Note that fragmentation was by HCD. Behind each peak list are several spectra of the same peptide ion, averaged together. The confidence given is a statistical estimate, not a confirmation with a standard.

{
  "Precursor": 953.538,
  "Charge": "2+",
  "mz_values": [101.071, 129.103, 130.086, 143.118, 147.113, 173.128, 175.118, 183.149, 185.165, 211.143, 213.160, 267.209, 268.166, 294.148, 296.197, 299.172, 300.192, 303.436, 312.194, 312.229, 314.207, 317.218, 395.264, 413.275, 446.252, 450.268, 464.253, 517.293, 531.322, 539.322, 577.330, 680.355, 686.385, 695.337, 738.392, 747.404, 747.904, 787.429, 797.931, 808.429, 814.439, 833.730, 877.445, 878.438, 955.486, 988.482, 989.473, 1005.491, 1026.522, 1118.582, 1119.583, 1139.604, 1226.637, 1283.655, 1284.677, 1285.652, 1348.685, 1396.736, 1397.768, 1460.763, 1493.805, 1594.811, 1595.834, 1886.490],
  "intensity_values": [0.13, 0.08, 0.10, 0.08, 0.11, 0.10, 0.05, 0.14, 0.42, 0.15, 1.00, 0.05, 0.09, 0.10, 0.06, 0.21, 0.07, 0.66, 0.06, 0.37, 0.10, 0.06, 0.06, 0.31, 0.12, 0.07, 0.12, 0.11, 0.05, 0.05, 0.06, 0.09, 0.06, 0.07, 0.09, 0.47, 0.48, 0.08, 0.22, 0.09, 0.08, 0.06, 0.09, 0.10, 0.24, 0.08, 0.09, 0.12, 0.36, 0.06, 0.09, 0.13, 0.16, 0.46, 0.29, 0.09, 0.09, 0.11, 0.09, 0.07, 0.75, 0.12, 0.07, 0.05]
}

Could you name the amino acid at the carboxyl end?
The residue is lysine (K).

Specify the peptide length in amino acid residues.
It has 18 residues.

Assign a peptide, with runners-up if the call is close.
1. LVVTPLGSLAFQYAEGIK - 99%

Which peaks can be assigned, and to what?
{"Imm-Q": 101.071, "y1-H2O": 129.103, "y1-NH3": 130.086, "y1": 147.113, "int PL-CO": 183.149, "a2": 185.165, "int PL": 211.143, "b2": 213.160, "int PLG": 268.166, "y3-NH3": 300.192, "int TPL": 312.194, "b3": 312.229, "y3": 317.218, "b4-H2O": 395.264, "b4": 413.275, "y4": 446.252, "y5": 517.293, "int PLGSLA": 539.322, "y6": 680.355, "y14-H2O++": 738.392, "y14++": 747.404, "y14++ iso1": 747.904, "y15++": 797.931, "y7": 808.429, "y8": 955.486, "y9": 1026.522, "y10": 1139.604, "y11": 1226.637, "y12": 1283.655, "y12 iso1": 1284.677, "y13": 1396.736, "y14": 1493.805, "y15": 1594.811, "y15 iso1": 1595.834}

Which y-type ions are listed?
y1, y3, y4, y5, y6, y7, y8, y9, y10, y11, y12, y13, y14 and y15.

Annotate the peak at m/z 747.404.
The peak at m/z 747.404 is the ion y14++, which here means the last 14 residues (PLGSLAFQYAEGIK), charge 2+.